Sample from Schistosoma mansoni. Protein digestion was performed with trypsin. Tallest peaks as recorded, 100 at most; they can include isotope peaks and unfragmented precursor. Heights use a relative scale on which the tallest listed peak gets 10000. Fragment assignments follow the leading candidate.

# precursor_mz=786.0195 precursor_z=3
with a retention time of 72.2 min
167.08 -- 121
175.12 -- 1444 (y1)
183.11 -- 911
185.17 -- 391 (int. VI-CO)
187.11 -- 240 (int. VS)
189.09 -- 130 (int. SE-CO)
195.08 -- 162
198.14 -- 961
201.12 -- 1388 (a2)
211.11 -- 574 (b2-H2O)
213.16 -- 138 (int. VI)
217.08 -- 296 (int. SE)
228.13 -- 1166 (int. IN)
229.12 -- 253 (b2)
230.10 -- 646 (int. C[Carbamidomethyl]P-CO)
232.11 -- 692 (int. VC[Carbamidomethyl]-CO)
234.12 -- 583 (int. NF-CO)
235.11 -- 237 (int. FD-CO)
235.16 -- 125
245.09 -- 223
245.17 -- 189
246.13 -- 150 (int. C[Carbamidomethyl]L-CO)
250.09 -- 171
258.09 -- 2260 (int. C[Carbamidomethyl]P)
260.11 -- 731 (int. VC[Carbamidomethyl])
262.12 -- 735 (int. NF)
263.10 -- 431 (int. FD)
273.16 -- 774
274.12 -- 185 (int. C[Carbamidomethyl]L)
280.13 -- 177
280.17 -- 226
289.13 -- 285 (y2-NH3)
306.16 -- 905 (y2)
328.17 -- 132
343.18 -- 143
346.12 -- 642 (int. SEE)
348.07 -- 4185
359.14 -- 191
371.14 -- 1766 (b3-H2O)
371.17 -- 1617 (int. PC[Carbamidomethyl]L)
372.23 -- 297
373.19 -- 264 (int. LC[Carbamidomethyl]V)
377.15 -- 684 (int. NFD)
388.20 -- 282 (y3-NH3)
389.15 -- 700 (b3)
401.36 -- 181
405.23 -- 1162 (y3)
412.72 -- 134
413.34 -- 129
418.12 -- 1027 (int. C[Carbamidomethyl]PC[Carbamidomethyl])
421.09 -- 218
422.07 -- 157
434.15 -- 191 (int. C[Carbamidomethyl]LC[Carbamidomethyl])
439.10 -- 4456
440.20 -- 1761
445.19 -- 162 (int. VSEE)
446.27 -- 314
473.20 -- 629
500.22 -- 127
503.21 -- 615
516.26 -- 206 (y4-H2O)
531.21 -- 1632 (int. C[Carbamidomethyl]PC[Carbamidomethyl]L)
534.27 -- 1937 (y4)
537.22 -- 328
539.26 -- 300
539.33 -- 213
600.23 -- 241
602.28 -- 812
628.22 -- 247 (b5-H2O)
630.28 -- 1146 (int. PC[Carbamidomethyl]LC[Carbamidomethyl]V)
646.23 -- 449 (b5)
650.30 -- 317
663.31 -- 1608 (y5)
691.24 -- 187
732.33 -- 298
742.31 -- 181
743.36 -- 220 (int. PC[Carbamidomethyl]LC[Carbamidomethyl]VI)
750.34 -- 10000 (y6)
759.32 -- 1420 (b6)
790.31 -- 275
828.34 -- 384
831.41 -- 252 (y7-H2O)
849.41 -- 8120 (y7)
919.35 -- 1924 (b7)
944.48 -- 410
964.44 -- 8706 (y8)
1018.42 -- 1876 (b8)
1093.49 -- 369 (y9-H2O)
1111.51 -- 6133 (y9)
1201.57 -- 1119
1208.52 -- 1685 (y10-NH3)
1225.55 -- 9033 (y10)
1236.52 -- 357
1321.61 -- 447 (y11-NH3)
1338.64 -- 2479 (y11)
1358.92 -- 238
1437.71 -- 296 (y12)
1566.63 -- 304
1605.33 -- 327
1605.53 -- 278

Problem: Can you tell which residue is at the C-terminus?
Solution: R, arginine.

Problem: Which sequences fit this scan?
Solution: EVC[Carbamidomethyl]PC[Carbamidomethyl]LC[Carbamidomethyl]VINFDVSEEVMR, probability 99%